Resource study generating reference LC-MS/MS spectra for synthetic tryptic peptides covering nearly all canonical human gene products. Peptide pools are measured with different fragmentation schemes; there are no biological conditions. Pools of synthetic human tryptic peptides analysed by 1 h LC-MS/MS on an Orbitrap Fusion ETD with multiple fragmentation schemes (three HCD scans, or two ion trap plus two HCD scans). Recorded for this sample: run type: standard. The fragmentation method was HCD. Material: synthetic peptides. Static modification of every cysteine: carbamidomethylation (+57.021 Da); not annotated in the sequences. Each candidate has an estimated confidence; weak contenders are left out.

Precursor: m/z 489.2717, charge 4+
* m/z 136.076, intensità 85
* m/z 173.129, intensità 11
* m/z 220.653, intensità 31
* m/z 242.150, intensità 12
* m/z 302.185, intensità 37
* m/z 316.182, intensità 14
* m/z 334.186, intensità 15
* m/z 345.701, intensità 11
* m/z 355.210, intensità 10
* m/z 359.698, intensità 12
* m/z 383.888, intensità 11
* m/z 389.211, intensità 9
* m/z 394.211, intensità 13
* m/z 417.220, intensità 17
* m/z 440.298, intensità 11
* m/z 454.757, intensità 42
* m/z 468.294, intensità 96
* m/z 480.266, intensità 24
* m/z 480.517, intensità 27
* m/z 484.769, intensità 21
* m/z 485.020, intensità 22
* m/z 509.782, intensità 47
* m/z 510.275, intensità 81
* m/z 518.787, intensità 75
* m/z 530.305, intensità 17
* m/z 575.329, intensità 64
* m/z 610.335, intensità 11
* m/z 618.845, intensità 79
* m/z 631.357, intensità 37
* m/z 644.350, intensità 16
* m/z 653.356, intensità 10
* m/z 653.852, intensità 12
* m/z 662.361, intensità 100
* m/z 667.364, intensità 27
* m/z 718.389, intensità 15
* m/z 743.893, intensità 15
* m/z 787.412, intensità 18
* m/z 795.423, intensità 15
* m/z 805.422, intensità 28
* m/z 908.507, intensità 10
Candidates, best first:
1. PRTIYSSLQLQHLNQR (99%)
Modifications: none; Molecular formula: C85H140N28O25; Calculated mass: 1953.0544 Da; Precursor mass error: +1.7 ppm; Measured neutral mass: 1953.058 Da
Peak assignments: 417.220 [y3], 530.305 [y4], 667.364 [y5], 334.186 [y5^2], 795.423 [y6], 908.507 [y7], 454.757 [y7^2], 518.787 [y8^2], 575.329 [y9^2], 383.888 [y9^3], 618.845 [y10^2], 662.361 [y11^2], 743.893 [y12^2], 355.210 [b3], 468.294 [b4], 631.357 [b5], 316.182 [b5^2], 718.389 [b6], 359.698 [b6^2], 805.422 [b7], 510.275 [y8-NH3^2], 610.335 [y10-NH3^2], 653.356 [y11-H2O^2], 653.852 [y11-NH3^2], 787.412 [b7-H2O], 394.211 [b7-H2O^2], 440.298 [a4], 484.769 [parent-H2O^4], 485.020 [parent-NH3^4], 242.150 [int(LQ)], 136.076 [imm Y]